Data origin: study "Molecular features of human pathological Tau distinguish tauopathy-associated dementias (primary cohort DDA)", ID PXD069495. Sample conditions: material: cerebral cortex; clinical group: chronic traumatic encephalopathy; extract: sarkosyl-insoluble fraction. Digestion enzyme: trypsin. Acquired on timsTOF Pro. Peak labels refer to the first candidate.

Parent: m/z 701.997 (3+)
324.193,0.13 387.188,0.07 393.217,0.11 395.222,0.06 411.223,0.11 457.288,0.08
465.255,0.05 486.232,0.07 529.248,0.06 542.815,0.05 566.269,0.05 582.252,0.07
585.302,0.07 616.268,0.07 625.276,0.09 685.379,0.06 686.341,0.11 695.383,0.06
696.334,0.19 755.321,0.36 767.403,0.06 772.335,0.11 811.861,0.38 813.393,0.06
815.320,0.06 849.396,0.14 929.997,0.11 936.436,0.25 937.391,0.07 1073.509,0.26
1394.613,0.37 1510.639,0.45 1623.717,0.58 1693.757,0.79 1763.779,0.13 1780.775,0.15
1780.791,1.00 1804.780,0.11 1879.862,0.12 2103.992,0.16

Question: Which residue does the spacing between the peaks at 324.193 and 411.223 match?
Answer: Difference 87.030, in line with serine (S) (residue mass 87.032).

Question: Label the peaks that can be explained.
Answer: y5 = 686.341; y6 = 849.396; y7 = 936.436; y10 = 1394.613; y11++ = 755.321; y12++ = 811.861; y13 = 1693.757; y14 = 1780.791; y15 = 1879.862; b3 = 324.193; b4 = 411.223; y14-NH3 = 1763.779; b4-H2O = 393.217; internal SALD = 387.188

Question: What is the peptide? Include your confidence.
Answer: [Gln->pyro-Glu]-QIVSALDFC[Propionamide]HSYSIC[Propionamide]HR, confident